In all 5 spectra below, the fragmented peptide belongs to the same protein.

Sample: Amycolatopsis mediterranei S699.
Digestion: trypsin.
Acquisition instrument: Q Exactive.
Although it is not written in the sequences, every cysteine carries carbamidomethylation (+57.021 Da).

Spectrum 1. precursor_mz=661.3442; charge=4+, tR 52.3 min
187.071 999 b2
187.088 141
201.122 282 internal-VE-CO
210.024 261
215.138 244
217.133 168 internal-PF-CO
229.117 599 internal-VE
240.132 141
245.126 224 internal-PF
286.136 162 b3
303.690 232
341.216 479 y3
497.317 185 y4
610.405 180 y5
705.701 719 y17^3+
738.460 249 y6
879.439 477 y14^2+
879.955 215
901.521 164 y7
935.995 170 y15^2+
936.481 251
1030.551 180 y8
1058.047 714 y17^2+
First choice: DAVELPFLHADLYQEYQLRPPK
Match confidence: 0.99
Runners-up: -

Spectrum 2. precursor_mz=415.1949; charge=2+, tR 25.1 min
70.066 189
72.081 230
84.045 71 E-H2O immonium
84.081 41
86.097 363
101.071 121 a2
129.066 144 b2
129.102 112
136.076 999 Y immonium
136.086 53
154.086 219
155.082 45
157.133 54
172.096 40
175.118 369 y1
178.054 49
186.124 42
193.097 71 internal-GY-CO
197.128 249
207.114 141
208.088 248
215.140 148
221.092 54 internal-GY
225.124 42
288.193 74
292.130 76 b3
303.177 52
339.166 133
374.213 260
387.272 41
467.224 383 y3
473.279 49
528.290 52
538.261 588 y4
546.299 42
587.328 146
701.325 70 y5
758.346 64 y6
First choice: AGYAYER
Match confidence: 0.99
Runners-up: -

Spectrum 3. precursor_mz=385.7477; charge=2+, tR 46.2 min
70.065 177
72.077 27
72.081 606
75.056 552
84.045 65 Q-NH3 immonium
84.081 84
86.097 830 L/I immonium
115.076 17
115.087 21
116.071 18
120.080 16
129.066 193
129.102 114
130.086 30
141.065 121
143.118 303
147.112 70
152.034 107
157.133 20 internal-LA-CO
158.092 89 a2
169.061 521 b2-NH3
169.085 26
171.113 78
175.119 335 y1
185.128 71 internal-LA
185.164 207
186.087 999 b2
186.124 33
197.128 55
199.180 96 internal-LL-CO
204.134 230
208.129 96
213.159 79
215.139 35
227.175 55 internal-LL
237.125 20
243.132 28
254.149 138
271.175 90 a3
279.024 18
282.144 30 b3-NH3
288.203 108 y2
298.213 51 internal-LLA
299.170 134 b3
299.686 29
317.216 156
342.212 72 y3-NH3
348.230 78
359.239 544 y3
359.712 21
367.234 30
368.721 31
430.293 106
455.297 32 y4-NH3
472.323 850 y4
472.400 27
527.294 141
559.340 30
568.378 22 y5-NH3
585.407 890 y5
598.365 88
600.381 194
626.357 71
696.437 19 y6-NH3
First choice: GQLLALR
Match confidence: 0.99
Runners-up: -

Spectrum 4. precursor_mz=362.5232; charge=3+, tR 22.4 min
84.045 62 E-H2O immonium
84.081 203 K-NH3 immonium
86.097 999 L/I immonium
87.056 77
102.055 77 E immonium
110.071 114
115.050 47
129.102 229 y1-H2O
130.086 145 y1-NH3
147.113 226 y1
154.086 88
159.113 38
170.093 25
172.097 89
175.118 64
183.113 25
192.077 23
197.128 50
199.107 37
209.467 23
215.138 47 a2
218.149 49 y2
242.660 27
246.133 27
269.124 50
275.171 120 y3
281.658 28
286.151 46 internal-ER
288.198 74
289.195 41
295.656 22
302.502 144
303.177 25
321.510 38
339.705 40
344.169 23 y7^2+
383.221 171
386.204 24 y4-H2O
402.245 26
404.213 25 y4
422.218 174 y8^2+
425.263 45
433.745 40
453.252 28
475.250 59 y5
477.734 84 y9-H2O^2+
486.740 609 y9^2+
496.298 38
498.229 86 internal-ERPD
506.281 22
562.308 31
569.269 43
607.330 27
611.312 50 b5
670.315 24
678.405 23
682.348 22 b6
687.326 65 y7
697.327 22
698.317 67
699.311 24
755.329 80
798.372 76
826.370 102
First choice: IERPDAEGAK
Match confidence: 0.99
Runners-up: -

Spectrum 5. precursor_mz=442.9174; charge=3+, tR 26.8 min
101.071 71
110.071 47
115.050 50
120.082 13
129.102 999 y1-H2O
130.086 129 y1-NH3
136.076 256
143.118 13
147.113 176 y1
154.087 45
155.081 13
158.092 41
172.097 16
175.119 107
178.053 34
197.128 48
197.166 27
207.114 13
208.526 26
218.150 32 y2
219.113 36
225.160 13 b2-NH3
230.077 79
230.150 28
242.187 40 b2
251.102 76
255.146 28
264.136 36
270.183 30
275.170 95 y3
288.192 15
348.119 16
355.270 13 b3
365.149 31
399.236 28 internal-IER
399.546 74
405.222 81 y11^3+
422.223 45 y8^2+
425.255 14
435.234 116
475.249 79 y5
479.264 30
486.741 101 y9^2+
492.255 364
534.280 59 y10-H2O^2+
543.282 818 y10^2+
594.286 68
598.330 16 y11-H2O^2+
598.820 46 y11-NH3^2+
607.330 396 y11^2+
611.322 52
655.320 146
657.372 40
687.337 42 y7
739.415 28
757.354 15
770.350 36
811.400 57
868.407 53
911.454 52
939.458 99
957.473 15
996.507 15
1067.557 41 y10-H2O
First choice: IKIERPDAEGAK
Match confidence: 0.99
Runners-up: -

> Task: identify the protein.
AAA ATPase forming ring-shaped complexes (arc, A0A9R0NZF4).

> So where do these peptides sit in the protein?
GQLLALR (48-54), AGYAYER (180-186), DAVELPFLHADLYQEYQLRPPK (220-241), IKIERPDAEGAK (388-399), IERPDAEGAK (390-399).

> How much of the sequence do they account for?
9%, that is 48 of 562 residues.